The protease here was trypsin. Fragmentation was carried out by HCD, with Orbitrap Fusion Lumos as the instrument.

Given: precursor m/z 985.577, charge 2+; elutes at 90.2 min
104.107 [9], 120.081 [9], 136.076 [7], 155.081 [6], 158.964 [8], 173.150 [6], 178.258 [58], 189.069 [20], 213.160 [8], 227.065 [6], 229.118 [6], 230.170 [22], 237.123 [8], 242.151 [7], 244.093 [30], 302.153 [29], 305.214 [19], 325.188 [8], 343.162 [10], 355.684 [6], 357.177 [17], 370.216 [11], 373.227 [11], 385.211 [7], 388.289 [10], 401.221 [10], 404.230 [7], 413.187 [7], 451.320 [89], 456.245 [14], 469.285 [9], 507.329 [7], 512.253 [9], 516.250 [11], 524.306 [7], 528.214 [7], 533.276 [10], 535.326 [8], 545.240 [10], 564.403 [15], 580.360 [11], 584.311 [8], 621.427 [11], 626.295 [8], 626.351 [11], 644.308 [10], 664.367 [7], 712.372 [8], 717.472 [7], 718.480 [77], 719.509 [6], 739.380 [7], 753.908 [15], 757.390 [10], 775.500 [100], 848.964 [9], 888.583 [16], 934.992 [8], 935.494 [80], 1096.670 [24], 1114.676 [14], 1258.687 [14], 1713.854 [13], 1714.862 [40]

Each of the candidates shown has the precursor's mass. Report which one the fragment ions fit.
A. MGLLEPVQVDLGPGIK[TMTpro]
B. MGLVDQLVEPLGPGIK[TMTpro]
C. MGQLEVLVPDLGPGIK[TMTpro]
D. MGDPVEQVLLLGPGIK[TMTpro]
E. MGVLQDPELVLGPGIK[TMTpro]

Answer: B
Count the b and y ions that match: 8 for A, 13 for B, 7 for C, 7 for D and 9 for E.

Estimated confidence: 90%
Fragment annotation: 451.320 is y1; 564.403 is y2; 621.427 is y3; 718.480 is y4; 775.500 is y5; 888.583 is y6; 1114.676 is y8; 189.069 is b2; 302.153 is b3; 401.221 is b4; 516.250 is b5; 644.308 is b6; 757.390 is b7; 1096.670 is y8-H2O; 626.295 is b6-H2O; 739.380 is b7-H2O; 373.227 is a4; 155.081 is int GP; 213.160 is int LV; 229.118 is int VE; 242.151 is int QL; 244.093 is int DQ; 325.188 is int LGPG; 343.162 is int VDQ; 357.177 is int DQL; 385.211 is int GLVD; 456.245 is int LVDQ; 535.326 is int PLGPGI; 305.214 is whole tag